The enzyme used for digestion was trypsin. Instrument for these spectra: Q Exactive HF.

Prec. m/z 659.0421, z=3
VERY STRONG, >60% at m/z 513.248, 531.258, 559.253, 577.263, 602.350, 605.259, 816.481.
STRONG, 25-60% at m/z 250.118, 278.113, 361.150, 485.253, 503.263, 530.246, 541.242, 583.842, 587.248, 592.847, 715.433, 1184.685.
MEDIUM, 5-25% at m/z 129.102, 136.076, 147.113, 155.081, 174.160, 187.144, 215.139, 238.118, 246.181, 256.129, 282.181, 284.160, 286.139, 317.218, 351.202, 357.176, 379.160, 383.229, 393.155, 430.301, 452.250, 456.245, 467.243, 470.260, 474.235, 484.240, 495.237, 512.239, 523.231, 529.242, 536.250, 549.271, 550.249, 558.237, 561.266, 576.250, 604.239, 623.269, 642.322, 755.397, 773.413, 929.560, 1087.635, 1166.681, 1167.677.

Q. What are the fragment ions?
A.
y1-H2O: 129.102
Y immonium: 136.076
y1: 147.113
int PGT-H2O: 238.118
y2: 246.181
a2: 250.118
int PGT: 256.129
b2: 278.113
int IGD: 286.139
y3: 317.218
int GDIA: 357.176
b3-H2O: 361.150
b3: 379.160
y4: 430.301
int PGTLT: 470.260
b4-H2O: 474.235
b5-H2O: 561.266
y12-H2O 2+: 583.842
y12 2+: 592.847
y6: 602.350
y7: 715.433
b7-H2O: 773.413
y8: 816.481
y9: 929.560
y11: 1087.635
y12-H2O: 1166.681
y12-H2O M+1: 1167.677
y12: 1184.685

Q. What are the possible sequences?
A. NYTISVIPGTLTIGDIAVK [99%]

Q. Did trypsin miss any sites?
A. Zero missed sites.

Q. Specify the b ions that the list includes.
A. b2 and b3.

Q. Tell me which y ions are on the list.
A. y1, y2, y3, y4, y6, y7, y8, y9, y11 and y12.

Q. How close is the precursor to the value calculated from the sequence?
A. Computed m/z 659.0419, giving +0.4 ppm error.